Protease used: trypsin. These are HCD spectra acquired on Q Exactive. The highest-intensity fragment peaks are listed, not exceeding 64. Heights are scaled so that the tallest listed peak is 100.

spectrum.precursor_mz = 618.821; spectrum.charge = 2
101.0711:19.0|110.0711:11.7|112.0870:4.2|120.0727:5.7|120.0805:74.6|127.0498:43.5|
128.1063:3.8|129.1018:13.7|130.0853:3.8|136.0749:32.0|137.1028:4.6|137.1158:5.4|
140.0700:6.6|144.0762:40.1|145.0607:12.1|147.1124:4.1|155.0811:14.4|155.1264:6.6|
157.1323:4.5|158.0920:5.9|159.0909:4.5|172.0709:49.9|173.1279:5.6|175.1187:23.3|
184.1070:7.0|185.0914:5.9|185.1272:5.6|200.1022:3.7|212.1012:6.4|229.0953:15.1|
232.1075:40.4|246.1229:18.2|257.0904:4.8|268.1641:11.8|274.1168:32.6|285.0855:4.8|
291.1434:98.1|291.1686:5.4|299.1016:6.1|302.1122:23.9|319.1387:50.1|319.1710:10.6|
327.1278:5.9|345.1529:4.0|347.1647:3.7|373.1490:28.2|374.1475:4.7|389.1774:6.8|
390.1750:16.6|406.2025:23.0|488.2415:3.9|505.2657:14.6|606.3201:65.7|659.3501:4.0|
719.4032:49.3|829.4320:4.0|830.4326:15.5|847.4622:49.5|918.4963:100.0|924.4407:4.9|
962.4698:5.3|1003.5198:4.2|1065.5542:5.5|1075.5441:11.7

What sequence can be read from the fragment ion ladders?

With m/z 618.821 and charge 2+, the precursor has a neutral mass of 1235.627 Da.

The y ions, taken from the C-terminus, build up from water plus a proton (19.018):
y1 175.1187: +156.1009 = R
y3 319.1710: +144.0523 = a gap (could be G + S, in either order)
y4 406.2025: +87.0315 = S
y5 505.2657: +99.0632 = V
y6 606.3201: +101.0544 = T
y7 719.4032: +113.0831 = L/I
y8 847.4622: +128.0590 = Q
y9 918.4963: +71.0341 = A
y10 1065.5542: +147.0579 = F
From the last y ion to the whole peptide (MH+): 171.08 = N with the terminal +57.02

b ladder (N-terminus first), start = proton (1.007):
b1 172.0709: +171.0636 = N with the terminal +57.02
b2 319.1387: +147.0678 = F
b3 390.1750: +71.0363 = A

From these steps alone: [Carbamidomethyl]-NFAQLTVS{144.0523}R. Any L could be I.

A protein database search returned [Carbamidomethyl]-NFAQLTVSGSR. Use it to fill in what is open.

144.0523: GS, 144.053 by calculation
Its calculated mass is 1235.626 Da, and the precursor gives 1235.627.

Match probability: 0.85
Fragment matches:
  918.4963 y9
  291.1434 a2
  120.0805 immonium F
  606.3201 y6
  319.1387 b2
  172.0709 b1
  847.4622 y8
  719.4032 y7
  127.0498 int(SG-H2O)
  144.0762 a1
  373.1490 b3-NH3
  302.1122 b2-NH3
  175.1187 y1
  406.2025 y4
  101.0711 immonium Q
  390.1750 b3
  830.4326 y8-NH3
  505.2657 y5
  145.0607 int(SG)
  319.1710 y3
  389.1774 y4-NH3
  158.0920 y1-NH3
  1065.5542 y10
  112.0870 immonium R-NH3
  488.2415 y5-NH3
  200.1022 int(AQ)